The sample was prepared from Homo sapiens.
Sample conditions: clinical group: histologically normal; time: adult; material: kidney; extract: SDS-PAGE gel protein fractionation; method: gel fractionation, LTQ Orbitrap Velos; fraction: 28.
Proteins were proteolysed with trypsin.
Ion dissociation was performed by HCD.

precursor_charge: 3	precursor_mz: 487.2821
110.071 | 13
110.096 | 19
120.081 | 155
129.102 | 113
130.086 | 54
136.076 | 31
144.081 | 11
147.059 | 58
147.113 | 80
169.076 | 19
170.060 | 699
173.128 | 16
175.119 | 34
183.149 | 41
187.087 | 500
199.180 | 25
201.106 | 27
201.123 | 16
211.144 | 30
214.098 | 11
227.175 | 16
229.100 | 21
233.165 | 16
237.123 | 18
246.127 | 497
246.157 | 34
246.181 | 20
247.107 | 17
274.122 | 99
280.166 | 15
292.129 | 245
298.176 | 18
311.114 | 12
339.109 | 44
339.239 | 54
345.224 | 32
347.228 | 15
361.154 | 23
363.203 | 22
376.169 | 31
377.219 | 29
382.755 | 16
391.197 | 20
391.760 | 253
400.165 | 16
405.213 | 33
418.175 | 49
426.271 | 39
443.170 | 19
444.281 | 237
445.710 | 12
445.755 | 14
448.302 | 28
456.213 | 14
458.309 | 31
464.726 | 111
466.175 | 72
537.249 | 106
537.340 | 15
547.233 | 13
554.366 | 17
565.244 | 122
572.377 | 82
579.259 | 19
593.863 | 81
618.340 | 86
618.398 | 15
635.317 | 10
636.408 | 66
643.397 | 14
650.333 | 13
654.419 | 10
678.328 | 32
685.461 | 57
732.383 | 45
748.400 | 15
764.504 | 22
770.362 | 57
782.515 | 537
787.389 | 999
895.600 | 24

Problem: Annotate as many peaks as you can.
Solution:
immonium F	120.081
y1-H2O	129.102
y1-NH3	130.086
a1	147.059
y1	147.113
a2	246.127
y2	246.181
b2	274.122
int(PTV-H2O)	280.166
int(SGF)	292.129
int(PTV)	298.176
int(PLK)	339.239
y3	347.228
b3	361.154
y7-H2O++	382.755
int(VSGF)	391.197
y7++	391.760
b4-H2O	400.165
int(SGFI)	405.213
b4	418.175
y4-H2O	426.271
y4	444.281
y8++	448.302
a5	537.249
int(PLKPT)	537.340
b5-H2O	547.233
y5-H2O	554.366
b5	565.244
y5	572.377
y11++	593.863
int(PLKPTV)	636.408
y12++	643.397
a6	650.333
b6	678.328
y6	685.461
y7-H2O	764.504
y7	782.515
y8	895.600

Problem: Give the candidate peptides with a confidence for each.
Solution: [+43.0058]-MVSGFIPLKPTVK, 99%

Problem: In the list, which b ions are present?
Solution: b2, b3, b4, b5 and b6.

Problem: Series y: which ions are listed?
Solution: y1, y2, y3, y4, y5, y6, y7, y8, y11 and y12.

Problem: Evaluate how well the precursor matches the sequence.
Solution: The error is -1.6 ppm, given a calculated m/z of 487.2829.

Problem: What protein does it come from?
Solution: Pregnancy zone protein (PZP, P20742), residues 1391 to 1403 (not unique: other genes encoding it, 1).